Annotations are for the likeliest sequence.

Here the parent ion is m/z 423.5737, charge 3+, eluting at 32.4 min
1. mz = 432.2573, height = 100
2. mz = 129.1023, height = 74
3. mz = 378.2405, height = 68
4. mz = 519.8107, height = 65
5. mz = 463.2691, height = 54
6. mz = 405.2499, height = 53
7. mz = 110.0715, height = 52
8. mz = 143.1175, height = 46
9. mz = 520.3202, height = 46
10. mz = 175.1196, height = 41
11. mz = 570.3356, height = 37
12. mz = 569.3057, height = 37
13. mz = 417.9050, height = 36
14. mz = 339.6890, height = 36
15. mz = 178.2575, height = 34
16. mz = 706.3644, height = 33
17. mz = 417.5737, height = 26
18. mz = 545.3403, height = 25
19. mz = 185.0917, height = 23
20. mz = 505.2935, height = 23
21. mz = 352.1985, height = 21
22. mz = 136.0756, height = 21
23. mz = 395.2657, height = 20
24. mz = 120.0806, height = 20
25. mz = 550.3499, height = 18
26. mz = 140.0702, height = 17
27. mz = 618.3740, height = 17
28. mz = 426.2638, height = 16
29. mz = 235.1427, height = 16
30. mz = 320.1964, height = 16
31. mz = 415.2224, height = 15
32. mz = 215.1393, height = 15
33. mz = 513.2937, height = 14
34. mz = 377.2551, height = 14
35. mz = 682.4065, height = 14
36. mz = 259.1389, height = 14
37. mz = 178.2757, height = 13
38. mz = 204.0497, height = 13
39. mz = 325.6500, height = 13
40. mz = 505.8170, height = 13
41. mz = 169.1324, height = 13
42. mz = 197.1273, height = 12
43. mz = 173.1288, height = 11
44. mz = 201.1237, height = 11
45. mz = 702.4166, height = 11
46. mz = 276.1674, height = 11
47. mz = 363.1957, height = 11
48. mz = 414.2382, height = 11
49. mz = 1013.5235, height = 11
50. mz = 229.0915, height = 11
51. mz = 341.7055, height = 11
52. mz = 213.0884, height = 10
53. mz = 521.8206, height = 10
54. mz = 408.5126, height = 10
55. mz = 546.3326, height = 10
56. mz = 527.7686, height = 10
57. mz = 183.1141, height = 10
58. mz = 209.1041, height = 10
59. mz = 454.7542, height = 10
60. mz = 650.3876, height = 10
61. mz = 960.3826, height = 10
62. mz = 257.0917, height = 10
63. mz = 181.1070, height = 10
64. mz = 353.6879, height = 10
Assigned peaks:
- y1 +R, 175.1196
- y2 +T, 276.1674
- y4 +GV, 432.2573
- y5 +I, 545.3403
- y6 +H, 682.4065
- y6^2, 341.7055
- y8^2 +SR, 463.2691
- y9^2 +L, 519.8107
- y10^2 +T, 570.3356
- y2-NH3, 259.1389
- y8-NH3^2, 454.7542
- b2-H2O, 213.0884
- b5-H2O, 569.3057
- b6-H2O, 706.3644
- b6-H2O^2, 353.6879
- p-H2O^3, 417.5737
- p-NH3^3, 417.9050
- int. LS-CO, 173.1288
- int. LS-H2O, 183.1141
- int. TL-H2O, 197.1273
- int. LS, 201.1237
- int. TL, 215.1393
- imm. H, 110.0715
Ranked matches: {"ETLSRHIGVTR": "99%"}
PTMs: none
Molecular formula: C53H93N19O17
Theoretical neutral mass: 1267.6997 Da
Matched intensity: 43%
Bond coverage: 8 of 10
Measured neutral mass: 1267.699 Da
Residues whose order the peaks leave open: S4-R5, G8-V9

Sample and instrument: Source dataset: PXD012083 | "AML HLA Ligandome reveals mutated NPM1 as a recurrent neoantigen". The origin of the sample is Homo sapiens. Recorded for this sample: clinical group: acute myeloid leukemia; extract: HLA-bound peptides (immunoprecipitation). Peptides analyzed as is, no protease digest. Dissociation method: HCD.